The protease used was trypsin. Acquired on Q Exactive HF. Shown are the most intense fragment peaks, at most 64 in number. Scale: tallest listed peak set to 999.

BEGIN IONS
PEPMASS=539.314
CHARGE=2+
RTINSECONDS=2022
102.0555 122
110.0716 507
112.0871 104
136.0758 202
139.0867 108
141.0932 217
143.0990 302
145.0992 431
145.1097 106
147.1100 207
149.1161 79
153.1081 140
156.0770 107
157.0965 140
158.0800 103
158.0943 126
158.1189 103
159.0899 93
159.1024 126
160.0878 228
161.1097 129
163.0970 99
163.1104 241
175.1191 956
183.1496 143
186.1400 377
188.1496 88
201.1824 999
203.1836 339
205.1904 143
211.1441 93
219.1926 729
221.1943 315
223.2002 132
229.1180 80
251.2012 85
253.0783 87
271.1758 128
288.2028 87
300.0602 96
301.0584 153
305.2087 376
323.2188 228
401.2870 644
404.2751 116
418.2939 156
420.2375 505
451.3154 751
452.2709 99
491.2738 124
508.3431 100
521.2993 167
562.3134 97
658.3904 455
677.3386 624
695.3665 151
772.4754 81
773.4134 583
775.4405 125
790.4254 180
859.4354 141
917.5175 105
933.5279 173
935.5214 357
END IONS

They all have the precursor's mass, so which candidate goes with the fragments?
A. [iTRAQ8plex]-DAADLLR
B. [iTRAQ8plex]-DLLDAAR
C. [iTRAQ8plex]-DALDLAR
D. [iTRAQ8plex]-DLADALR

Option A. Matched b and y ions stand at 9 for A, 3 for B, 4 for C and 5 for D.

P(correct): 99%
Assignments: [(175.1191, "y1"), (288.2028, "y2"), (401.2870, "y3"), (658.3904, "y6"), (420.2375, "b1"), (491.2738, "b2"), (562.3134, "b3"), (677.3386, "b4"), (790.4254, "b5"), (158.0943, "y1-17"), (271.1758, "y2-17"), (112.0871, "R-17 immonium")]